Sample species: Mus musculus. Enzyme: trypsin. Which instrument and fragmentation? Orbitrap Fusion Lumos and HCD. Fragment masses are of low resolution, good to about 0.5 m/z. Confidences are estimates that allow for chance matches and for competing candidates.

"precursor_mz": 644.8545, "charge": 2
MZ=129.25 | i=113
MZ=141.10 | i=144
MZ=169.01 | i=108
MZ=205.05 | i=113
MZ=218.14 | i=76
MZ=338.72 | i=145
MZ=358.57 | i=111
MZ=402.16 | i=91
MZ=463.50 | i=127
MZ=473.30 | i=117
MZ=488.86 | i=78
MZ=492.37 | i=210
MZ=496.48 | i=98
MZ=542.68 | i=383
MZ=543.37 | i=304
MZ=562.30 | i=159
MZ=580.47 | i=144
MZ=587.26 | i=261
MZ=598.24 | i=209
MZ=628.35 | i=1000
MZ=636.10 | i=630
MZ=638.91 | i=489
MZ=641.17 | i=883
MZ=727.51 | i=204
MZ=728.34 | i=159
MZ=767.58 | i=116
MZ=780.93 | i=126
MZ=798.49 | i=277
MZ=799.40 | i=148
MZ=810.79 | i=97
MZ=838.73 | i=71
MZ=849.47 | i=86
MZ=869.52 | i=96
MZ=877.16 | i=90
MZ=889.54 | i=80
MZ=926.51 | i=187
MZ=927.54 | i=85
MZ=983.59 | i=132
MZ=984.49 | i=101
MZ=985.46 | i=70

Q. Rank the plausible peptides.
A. FGTGGAAVPEKVR
Posterior probability: 99%
Runners-up: none

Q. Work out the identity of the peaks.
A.
205.05,b2
402.16,b5-H2O
473.30,b6-H2O
492.37,y10++
542.68,y11++
562.30,b7
628.35,y5
636.10,p-H2O++
727.51,y6
798.49,y7
799.40,y7 isotope
869.52,y8
926.51,y9
927.54,y9 isotope
983.59,y10
984.49,y10 isotope